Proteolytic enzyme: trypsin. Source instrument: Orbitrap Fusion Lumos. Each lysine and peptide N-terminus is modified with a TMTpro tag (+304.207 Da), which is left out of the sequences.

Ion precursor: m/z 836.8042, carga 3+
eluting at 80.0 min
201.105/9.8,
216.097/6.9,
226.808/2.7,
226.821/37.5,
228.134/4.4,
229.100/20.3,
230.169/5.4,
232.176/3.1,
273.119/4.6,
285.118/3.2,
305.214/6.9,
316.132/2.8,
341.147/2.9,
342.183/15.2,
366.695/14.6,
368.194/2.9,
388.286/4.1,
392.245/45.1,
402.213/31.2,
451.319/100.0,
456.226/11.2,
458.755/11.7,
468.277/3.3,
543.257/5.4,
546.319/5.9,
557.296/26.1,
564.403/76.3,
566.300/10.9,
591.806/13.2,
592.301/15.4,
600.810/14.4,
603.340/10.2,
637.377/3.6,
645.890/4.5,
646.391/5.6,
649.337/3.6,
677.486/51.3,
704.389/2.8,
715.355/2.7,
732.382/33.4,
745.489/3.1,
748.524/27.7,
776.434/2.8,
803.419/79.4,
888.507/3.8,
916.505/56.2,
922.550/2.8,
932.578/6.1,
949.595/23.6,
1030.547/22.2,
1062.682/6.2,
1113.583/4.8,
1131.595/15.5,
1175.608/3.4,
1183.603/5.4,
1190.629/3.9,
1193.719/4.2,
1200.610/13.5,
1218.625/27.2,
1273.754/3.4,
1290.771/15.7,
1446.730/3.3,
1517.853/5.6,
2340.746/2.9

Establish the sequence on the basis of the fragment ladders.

At charge 3+, a precursor m/z of 836.8042 gives a neutral mass of 2507.391 Da.

y-ion ladder, read starting at the C-terminus, from H2O plus a proton (19.018):
y1 451.319: +432.301 = K(+304.21)
y2 564.403: +113.084 = L/I
y3 677.486: +113.083 = L/I
y4 748.524: +71.038 = A
y6 949.595: +201.071 = a gap consistent with N + S
y7 1062.682: +113.087 = L/I
y8 1193.719: +131.037 = M
y9 1290.771: +97.052 = P
Step from the final y ion to the whole peptide (MH+): 1217.63 = residues left unassigned

Reading the b ions from the N-terminus, with a proton (1.007) as the start:
b1 392.245: +391.238 = S with the terminal +304.21
b3 546.319: +154.074 = a gap consistent with G + P
b4 603.340: +57.021 = G
b5 732.382: +129.042 = E
b6 803.419: +71.037 = A
b7 916.505: +113.086 = L/I
b8 1030.547: +114.042 = N
b9 1131.595: +101.048 = T
b10 1218.625: +87.030 = S
b12 1446.730: +228.105 = a gap consistent with D + L/I, or E + V, or M + P, or N + N

Combined: S<gap 154.074>GEALNTSPML<gap 201.071>ALLK. These steps give only the mass of each gap. Any L could be I.

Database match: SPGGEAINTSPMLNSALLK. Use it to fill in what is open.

154.074 Da is PG, whose residues add up to 154.074.
201.071 Da is NS, whose residues add up to 201.075.
The peptide's calculated mass is 2507.391 Da.

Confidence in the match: 0.99
Ion assignments:
internal PM-CO 201.11
internal NT 216.10
internal IN 228.13
internal PM 229.10
internal NSA 273.12
tag ion 305.21
internal SPM 316.13
internal PGGE 341.15
internal PML 342.18
b1 392.25
y1 451.32
internal PMLN 456.23
internal PMLNS 543.26
b3 546.32
y2 564.40
b4 603.34
y9-NH3++ 637.38
y9++ 645.89
y9++ M+1 646.39
y3 677.49
a5 704.39
b5 732.38
y4 748.52
b6 803.42
a7 888.51
b7 916.51
y6-NH3 932.58
y6 949.60
b8 1030.55
y7 1062.68
b9-H2O 1113.58
b9 1131.60
a10 1190.63
y8 1193.72
b10-H2O 1200.61
b10 1218.63
y9-NH3 1273.75
y9 1290.77
b12 1446.73